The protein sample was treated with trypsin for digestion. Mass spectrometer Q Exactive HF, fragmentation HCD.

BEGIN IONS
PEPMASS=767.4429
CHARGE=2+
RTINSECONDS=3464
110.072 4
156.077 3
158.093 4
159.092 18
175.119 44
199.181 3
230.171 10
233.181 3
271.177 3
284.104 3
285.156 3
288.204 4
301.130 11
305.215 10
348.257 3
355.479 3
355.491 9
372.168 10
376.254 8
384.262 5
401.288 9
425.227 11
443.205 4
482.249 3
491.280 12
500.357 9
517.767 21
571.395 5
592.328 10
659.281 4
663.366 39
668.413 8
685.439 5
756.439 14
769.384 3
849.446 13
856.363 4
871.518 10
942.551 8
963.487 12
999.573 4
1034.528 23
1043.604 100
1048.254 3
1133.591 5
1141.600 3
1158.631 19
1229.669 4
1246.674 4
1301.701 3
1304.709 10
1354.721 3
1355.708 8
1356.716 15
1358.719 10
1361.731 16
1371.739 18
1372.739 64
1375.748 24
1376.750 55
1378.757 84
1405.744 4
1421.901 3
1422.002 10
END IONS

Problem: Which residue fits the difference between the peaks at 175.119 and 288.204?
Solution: gap=113.085; residue=leucine or isoleucine (L/I); residue mass=113.084

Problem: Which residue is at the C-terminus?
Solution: R, that is, arginine.

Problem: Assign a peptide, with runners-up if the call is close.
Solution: [+304.2071]-ADTAWNAVLLR (99%)

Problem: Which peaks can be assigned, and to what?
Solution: 175.119 is y1, 288.204 is y2, 401.288 is y3, 500.357 is y4, 571.395 is y5, 685.439 is y6, 871.518 is y7, 942.551 is y8, 1043.604 is y9, 1158.631 is y10, 376.254 is b1, 491.280 is b2, 592.328 is b3, 663.366 is b4, 849.446 is b5, 963.487 is b6, 1034.528 is b7, 1133.591 is b8, 1246.674 is b9, 158.093 is y1-NH3, 271.177 is y2-NH3, 384.262 is y3-NH3, 668.413 is y6-NH3, 1141.600 is y10-NH3, 348.257 is a1, 285.156 is internal-NAV, 301.130 is internal-WN, 372.168 is internal-AWN, 443.205 is internal-AWNA, 159.092 is imm W, 305.215 is intact tag

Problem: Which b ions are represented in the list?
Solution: b1, b2, b3, b4, b5, b6, b7, b8 and b9.

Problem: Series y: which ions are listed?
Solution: y1, y2, y3, y4, y5, y6, y7, y8, y9 and y10.